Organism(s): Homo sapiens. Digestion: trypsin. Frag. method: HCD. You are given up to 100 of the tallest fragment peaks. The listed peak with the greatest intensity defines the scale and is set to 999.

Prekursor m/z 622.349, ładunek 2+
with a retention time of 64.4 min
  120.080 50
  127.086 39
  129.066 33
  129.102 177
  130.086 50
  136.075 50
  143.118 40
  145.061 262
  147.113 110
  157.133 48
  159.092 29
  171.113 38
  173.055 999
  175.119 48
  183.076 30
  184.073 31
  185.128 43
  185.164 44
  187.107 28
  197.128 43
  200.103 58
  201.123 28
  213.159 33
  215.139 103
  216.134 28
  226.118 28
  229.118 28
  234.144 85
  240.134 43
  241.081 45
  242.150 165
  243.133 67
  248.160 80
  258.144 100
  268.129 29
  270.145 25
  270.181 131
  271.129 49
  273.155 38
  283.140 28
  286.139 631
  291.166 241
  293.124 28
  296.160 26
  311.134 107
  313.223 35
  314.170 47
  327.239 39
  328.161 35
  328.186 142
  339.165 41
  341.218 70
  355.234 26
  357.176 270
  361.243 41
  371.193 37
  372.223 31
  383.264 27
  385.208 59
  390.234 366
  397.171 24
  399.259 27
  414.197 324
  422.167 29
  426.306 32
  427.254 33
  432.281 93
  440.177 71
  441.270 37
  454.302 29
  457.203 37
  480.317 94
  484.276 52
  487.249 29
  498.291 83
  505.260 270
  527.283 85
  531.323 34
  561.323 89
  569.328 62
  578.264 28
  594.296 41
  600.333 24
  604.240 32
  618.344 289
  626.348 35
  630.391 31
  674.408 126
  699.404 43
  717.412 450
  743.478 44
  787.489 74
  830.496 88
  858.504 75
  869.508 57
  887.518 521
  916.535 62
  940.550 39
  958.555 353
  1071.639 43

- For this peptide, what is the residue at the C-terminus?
  K, lysine.

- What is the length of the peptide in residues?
  Residue count: 12.

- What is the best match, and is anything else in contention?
  (carb)-EIAGIVLDVGSK
Certainty: confident

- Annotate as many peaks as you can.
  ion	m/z
b1	173.06
b2	286.14
y9	887.52
y7	717.41
y4	390.23
y10	958.56
b4	414.20
y6	618.34
b3	357.18
y5	505.26
a1	145.06
y3	291.17
y1-H2O	129.10
IAG internal	242.15
VLD internal	328.19
GIV internal	270.18
y1	147.11
a2	258.14
y8	830.50
y2	234.14
b5	527.28
AGIV internal	341.22
LDVG internal	385.21
y9-H2O	869.51
y1-NH3	130.09
IA-CO internal	157.13
IV-CO internal	185.16
y11	1071.64
y7-H2O	699.40
IA internal	185.13
b3-H2O	339.17
GI-CO internal	143.12
y10-H2O	940.55
y3-H2O	273.16
GI internal	171.11
IVLD internal	441.27
b6	626.35
VLDV internal	427.25
AG internal	129.07
IV internal	213.16
y4-H2O	372.22
y5-H2O	487.25
b2-H2O	268.13
LD-CO internal	201.12
LD internal	229.12
y2-H2O	216.13
GIVL internal	383.26
IAGI internal	355.23
y6-H2O	600.33

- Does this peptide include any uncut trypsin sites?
  None.

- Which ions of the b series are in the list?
  b1, b2, b3, b4, b5 and b6.

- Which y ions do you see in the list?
  y1, y2, y3, y4, y5, y6, y7, y8, y9, y10 and y11.